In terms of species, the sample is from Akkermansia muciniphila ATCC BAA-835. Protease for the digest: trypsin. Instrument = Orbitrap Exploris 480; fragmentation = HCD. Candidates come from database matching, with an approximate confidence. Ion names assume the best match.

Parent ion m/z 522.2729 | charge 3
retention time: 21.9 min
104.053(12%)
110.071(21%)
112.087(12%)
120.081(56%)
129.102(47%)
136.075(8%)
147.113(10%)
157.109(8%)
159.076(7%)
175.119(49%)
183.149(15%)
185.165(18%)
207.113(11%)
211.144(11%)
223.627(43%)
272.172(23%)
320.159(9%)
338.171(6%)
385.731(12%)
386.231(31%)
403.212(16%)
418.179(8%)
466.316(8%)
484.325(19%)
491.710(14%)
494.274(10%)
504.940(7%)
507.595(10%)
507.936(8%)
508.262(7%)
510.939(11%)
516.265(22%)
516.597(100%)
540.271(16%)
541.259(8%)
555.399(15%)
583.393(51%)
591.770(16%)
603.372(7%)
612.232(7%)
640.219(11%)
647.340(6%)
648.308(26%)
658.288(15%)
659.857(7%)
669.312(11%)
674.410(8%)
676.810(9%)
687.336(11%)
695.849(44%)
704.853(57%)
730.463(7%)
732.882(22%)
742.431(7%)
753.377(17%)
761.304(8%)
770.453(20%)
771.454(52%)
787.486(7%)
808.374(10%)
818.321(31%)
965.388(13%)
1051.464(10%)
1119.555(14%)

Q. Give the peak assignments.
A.
112.087 immonium R-NH3
120.081 immonium F
157.109 y1-H2O
175.119 y1
223.627 y3(2+)
385.731 b7-NH3(2+)
418.179 y8(2+)
466.316 b4-H2O
484.325 b4
491.710 y9(2+)
516.265 precursor-H2O(3+)
516.597 precursor-NH3(3+)
555.399 a5
583.393 b5
591.770 y11(2+)
648.308 y12(2+)
658.288 y6-NH3
687.336 b13-NH3(2+)
695.849 b13(2+)
704.853 y13(2+)
730.463 b6
761.304 y7-NH3
770.453 b7-NH3
787.486 b7
818.321 y8-NH3
965.388 y9-NH3
1119.555 b11

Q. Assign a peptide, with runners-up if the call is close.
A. {"RLITVFGCGGDRDR": "near certain, 99%"}

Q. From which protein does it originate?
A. UDP-N-acetylmuramoyl-L-alanyl-D-glutamate--2,6-diaminopimelate ligase (murE, B2UPL3), residues 379 to 392.